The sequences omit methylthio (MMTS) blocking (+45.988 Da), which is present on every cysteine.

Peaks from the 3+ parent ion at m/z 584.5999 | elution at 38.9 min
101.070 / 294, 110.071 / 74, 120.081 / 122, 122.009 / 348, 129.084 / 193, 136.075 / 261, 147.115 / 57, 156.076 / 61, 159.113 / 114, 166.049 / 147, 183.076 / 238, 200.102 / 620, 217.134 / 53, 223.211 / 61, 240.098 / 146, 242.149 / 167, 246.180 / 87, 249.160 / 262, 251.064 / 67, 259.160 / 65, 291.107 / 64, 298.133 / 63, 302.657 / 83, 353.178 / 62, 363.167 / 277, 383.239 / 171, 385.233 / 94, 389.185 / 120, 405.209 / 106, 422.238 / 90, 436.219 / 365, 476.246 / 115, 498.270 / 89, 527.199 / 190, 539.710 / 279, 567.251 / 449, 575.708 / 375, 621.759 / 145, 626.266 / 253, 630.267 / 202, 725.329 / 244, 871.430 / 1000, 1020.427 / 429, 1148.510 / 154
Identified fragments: 101.070 immonium Q | 110.071 immonium H | 120.081 immonium F | 136.075 immonium Y | 147.115 y(1) | 183.076 b(2)-NH3 | 200.102 b(2) | 242.149 LQ internal | 246.180 y(2) | 363.167 b(3) | 383.239 y(3) | 436.219 y(7)++ | 476.246 b(4) | 498.270 y(4) | 630.267 y(10)-NH3++ | 725.329 PFEDHV internal | 871.430 y(7) | 1020.427 y(8)
ID: AQYLQQCPFEDHVK 99%
Modified residues: only the fixed ones
Chemical formula: C77H114N20O23S2
Intensity explained: 54%
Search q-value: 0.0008
Protein match: Albumin (ALB, P02768)
Organism: Homo sapiens
Termini: one end was not made by the enzyme
Residues whose order the peaks leave open: A1-Q2, P8-E10

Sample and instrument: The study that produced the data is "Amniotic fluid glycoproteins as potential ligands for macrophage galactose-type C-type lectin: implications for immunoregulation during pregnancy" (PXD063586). Organism of origin: Homo sapiens. The study tests whether human amniotic fluid glycoproteins bind the macrophage galactose-type C-type lectin (MGL, CLEC10A), a possible immunoregulatory route during pregnancy. Amniotic fluid proteins were isolated by MGL pull-down and by the GalNAc-binding lectins WFL and VVL, and identified by LC-MS/MS. MGL-isolated proteins were also separated by gel into fractions. The sample: material: amniotic fluid. Digested with trypsin. Measured on Orbitrap Exploris 480.